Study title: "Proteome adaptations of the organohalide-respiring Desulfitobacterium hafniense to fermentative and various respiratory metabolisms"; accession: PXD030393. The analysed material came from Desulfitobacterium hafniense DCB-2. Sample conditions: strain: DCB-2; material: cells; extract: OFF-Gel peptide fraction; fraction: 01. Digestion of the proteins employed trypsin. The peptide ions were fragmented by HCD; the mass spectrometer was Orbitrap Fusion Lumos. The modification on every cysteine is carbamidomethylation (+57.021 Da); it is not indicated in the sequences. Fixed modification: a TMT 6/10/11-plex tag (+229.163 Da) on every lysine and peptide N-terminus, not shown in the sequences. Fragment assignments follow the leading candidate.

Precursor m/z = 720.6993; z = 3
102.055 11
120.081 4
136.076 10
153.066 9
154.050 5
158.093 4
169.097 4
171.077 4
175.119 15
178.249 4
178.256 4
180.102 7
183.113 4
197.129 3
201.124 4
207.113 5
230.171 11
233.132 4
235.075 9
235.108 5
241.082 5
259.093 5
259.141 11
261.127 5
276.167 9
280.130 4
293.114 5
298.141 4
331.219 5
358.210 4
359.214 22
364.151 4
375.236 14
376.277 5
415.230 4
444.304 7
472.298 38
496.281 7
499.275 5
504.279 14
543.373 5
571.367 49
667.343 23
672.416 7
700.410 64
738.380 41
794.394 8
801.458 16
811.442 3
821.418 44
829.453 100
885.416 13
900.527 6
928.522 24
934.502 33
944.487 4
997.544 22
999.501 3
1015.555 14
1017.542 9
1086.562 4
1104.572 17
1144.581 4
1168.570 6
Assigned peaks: 175.119: y1 +R | 276.167: y2 +T | 375.236: y3 +V | 504.279: y4 +E | 667.343: y5 +Y | 738.380: y6 +A | 885.416: y7 +M[Oxidation] | 359.214: b1 +E | 472.298: b2 +L | 571.367: b3 +V | 700.410: b4 +E | 829.453: b5 +E | 928.522: b6 +V | 1015.555: b7 +S | 158.093: y1-NH3 | 259.141: y2-NH3 | 358.210: y3-NH3 | 821.418: y7-CH4SO | 934.502: y8-CH4SO | 1168.570: y10-CH4SO | 811.442: b5-H2O | 997.544: b7-H2O | 1144.581: b8-H2O | 331.219: a1 | 444.304: a2 | 543.373: a3 | 672.416: a4 | 801.458: a5 | 900.527: a6 | 183.113: int VT-H2O | 201.124: int VT | 207.113: int AY-CO | 233.132: int M[Oxidation]L-CO | 235.075: int SM[Oxidation] | 235.108: int AY | 241.082: int EE-H2O | 259.093: int EE | 261.127: int M[Oxidation]L | 293.114: int YE | 364.151: int AYE | 102.055: imm. E | 136.076: imm. Y | 230.171: cleaved tag
Likeliest peptide: ELVEEVSM[Oxidation]LM[Oxidation]AYEVTR [secure]
PTMs: oxidation on M8 and oxidation on M10
Elemental formula: C90[13C]4H155N20[15N]O32S2
Bonds covered: 14 of 15
Source protein: Uracil phosphoribosyltransferase (upp, B8FZ68)
Protein positions: 31-46
Neutral mass: 2159.076 Da